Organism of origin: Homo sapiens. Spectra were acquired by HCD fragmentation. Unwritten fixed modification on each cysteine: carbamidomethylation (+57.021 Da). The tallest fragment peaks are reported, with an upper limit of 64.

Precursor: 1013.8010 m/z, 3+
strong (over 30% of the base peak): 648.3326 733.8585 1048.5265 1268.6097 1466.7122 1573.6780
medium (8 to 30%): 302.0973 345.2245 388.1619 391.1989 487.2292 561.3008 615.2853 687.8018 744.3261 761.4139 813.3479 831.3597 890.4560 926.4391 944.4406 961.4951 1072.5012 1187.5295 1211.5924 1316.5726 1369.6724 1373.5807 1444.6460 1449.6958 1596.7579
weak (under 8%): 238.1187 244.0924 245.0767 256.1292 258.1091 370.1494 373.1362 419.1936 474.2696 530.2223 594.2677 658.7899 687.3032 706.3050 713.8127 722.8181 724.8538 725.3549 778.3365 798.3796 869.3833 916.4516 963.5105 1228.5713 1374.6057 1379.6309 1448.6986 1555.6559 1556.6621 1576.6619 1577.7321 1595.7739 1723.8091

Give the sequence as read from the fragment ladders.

The precursor's neutral mass is 3038.381 Da, given m/z 1013.8010 and charge 3+.

We read the y series from the C-terminus, starting from water plus a proton (19.018):
y? 345.2245: +326.2067 = an unassigned stretch
y? 474.2696: +129.0451 = E
y? 561.3008: +87.0312 = S
y? 648.3326: +87.0318 = S
y? 761.4139: +113.0813 = L/I
y? 890.4560: +129.0421 = E
y? 961.4951: +71.0391 = A
y? 1048.5265: +87.0314 = S
y? 1211.5924: +163.0659 = Y
y? 1268.6097: +57.0173 = G
y? 1369.6724: +101.0627 = T
y? 1466.7122: +97.0398 = P
y? 1595.7739: +129.0617 = E
Last y ion to whole peptide (MH+): 1443.61 = an unassigned stretch

Here is the b series, read from the N-terminus and starting from a proton (1.007):
b? 388.1619: +387.1546 = an unassigned stretch
b? 487.2292: +99.0673 = V
b? 615.2853: +128.0561 = Q
b? 744.3261: +129.0408 = E
b? 831.3597: +87.0336 = S
b? 944.4406: +113.0809 = L/I
b? 1072.5012: +128.0606 = Q
b? 1187.5295: +115.0283 = D
b? 1316.5726: +129.0431 = E
b? 1373.5807: +57.0081 = G
b? 1573.6780: +200.0973 = perhaps A + E, or L/I + S, or T + V (order unknown)

The complement of y 1595.7739 lies 71.04 from b 1373.5807: A

These singly charged ions give only part of the sequence: [gap 387.1546]VQESLQDEGAEPTGYSAELSSE[gap 326.2067]. Leu and Ile weigh the same, so both are written L.

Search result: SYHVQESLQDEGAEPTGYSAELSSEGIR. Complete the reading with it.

Gap 387.1546 -> SYH (387.154)
Gap 326.2067 -> GIR (326.207)
Whole peptide: calculated 3038.374 Da, measured 3038.381.

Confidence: 99%
Matched peaks: 238.1187 int(PTG-H2O), 244.0924 int(QD), 245.0767 int(DE), 256.1292 int(PTG), 258.1091 int(QE), 302.0973 int(DEG), 345.2245 y3, 370.1494 b3-H2O, 373.1362 int(QDE), 388.1619 b3, 419.1936 int(PTGY), 474.2696 y4, 487.2292 b4, 561.3008 y5, 594.2677 b10(2+), 615.2853 b5, 648.3326 y6, 658.7899 b11(2+), 687.3032 b12(2+), 687.8018 b12(2+) M+1, 713.8127 b13-H2O(2+), 722.8181 b13(2+), 724.8538 y14-H2O(2+), 725.3549 y14-NH3(2+), 733.8585 y14(2+), 744.3261 b6, 761.4139 y7, 778.3365 b14-H2O(2+), 798.3796 y15(2+), 813.3479 b7-H2O, 831.3597 b7, 890.4560 y8, 916.4516 a8, 926.4391 b8-H2O, 944.4406 b8, 961.4951 y9, 1048.5265 y10, 1072.5012 b9, 1187.5295 b10, 1211.5924 y11, 1268.6097 y12, 1316.5726 b11, 1369.6724 y13, 1373.5807 b12, 1444.6460 b13, 1448.6986 y14-H2O, 1449.6958 y14-NH3, 1466.7122 y14, 1555.6559 b14-H2O, 1556.6621 b14-NH3, 1573.6780 b14, 1577.7321 y15-H2O, 1595.7739 y15, 1723.8091 y17